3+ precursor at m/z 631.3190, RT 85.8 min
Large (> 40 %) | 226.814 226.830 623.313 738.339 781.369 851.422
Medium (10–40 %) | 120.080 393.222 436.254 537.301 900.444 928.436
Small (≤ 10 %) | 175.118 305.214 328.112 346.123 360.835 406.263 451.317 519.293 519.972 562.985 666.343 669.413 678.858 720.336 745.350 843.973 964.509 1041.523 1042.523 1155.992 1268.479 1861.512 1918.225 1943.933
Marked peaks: b4 at 781.369, y6 at 738.339, y7 at 851.422, y5 at 623.313, b5 at 928.436, imm F at 120.080, b1 at 436.254, y3 at 393.222, a5 at 900.444, b2 at 537.301, y8 at 964.509, b3 at 666.343, whole tag at 305.214, y1 at 175.118, int TED at 346.123, b6 M+1 at 1042.523, int TED-H2O at 328.112, b2-H2O at 519.293, b6 at 1041.523
Plausible peptides:
- (+304.21)-MTEDFLLDTEFAR (firm)
Mods: a TMTpro tag on the N-terminus
Monoisotopic mass: 1890.9358 Da
Mass error: -0.3 ppm
Matched intensity: 65%
Cleavages seen: 10 of 12
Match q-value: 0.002
Precursor neutral mass: 1890.935 Da
Peptide ends: one end was not made by the enzyme
Order not fixed by the main ion series: T9-E10, F11-A12

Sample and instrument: Digested with trypsin. Instrument for these spectra: Orbitrap Fusion Lumos.